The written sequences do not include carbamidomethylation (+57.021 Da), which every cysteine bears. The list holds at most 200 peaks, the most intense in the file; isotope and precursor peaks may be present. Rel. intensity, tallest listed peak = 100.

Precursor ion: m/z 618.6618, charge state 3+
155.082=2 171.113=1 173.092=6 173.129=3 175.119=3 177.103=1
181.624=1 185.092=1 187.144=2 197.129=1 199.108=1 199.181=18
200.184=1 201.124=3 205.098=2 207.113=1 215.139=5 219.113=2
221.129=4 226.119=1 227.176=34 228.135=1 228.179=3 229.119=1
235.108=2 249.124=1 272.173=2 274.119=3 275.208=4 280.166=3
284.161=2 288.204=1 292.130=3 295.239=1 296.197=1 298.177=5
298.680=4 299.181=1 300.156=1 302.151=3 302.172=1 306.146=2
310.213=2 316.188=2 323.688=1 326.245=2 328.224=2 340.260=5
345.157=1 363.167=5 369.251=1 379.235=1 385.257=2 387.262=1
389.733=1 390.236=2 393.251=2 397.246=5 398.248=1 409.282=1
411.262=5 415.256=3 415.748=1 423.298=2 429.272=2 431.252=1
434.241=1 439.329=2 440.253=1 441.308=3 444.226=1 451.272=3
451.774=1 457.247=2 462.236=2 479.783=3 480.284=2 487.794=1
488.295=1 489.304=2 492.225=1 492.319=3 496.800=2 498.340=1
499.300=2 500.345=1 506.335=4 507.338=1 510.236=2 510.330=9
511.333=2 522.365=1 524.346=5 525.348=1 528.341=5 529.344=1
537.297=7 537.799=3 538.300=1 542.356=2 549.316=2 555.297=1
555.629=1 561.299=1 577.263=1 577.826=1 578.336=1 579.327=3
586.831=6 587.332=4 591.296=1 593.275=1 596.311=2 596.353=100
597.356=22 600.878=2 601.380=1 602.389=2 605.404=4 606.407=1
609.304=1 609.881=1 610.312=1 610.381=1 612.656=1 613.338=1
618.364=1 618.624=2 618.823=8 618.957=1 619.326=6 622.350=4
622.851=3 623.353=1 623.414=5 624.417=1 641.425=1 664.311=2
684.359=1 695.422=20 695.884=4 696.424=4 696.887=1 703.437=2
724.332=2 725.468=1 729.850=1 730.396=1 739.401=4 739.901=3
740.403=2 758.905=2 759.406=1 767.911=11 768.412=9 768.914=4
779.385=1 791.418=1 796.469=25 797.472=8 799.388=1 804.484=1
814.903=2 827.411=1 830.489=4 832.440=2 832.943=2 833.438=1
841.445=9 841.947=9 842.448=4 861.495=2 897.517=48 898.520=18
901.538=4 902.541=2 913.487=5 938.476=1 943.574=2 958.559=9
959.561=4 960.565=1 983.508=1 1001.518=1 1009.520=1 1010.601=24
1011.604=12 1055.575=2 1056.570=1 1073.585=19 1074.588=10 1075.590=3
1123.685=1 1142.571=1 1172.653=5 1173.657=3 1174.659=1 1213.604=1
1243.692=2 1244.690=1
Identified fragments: 275.208 y2 +KK, 390.236 y3 +D, 489.304 y4 +V, 602.389 y5 +L, 703.437 y6 +T, 804.484 y7 +T, 901.538 y8 +P, 451.272 y8(2+), 958.559 y9 +G, 479.783 y9(2+), 1073.585 y10 +N[Deamidated], 537.297 y10(2+), 1172.653 y11 +V, 586.831 y11(2+), 1243.692 y12 +A, 622.350 y12(2+), 695.884 y13(2+) +F, 739.401 y14(2+) +S, 767.911 y15(2+) +G, 841.445 y16(2+) +F, 561.299 y16(3+), 173.092 b2 +AT, 1055.575 y10-H2O, 577.826 y11-H2O(2+), 613.338 y12-H2O(2+), 730.396 y14-H2O(2+), 758.905 y15-H2O(2+), 832.440 y16-H2O(2+), 155.082 b2-H2O, 302.151 b3-H2O, 593.275 b6-H2O, 664.311 b7-H2O, 612.656 precursor-H2O(3+), 274.119 int FGS-H2O, 292.130 int FGS, 298.177 int TTL-H2O, 300.156 int PTT, 306.146 int TFG, 316.188 int TTL, 363.167 int GSFA, 415.256 int TTLV, 299.181 int TTL-H2O 13C, 451.774 y8(2+) 13C, 480.284 y9(2+) 13C, 537.799 y10(2+) 13C, 538.300 y10(2+) 13C2, 587.332 y11(2+) 13C, 622.851 y12(2+) 13C, 623.353 y12(2+) 13C2, 739.901 y14(2+) 13C, 740.403 y14(2+) 13C2, 759.406 y15-H2O(2+) 13C, 768.412 y15(2+) 13C, 768.914 y15(2+) 13C2, 832.943 y16-H2O(2+) 13C, 833.438 y16-H2O(2+) 13C2, 841.947 y16(2+) 13C, 842.448 y16(2+) 13C2, 902.541 y8 13C, 959.561 y9 13C, 960.565 y9 13C2, 1056.570 y10-H2O 13C, 1074.588 y10 13C, 1075.590 y10 13C2, 1173.657 y11 13C, 1174.659 y11 13C2, 1244.690 y12 13C
Putative peptide: ATFGSFAVN[Deamidated]GPTTLVDKK
Chance of being right: 99%
Modifications: deamidation on N9 | Intensity explained: 29% | Backbone bonds with an ion: 15 of 17 | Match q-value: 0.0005 | Precursor neutral mass: 1852.964 Da | Order not fixed by the main ion series: A1-T2

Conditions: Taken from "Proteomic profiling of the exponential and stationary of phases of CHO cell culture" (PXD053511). The sample analysed here came from Cricetulus griseus. The peptides result from digestion with trypsin. Which instrument and fragmentation? Orbitrap Eclipse and HCD.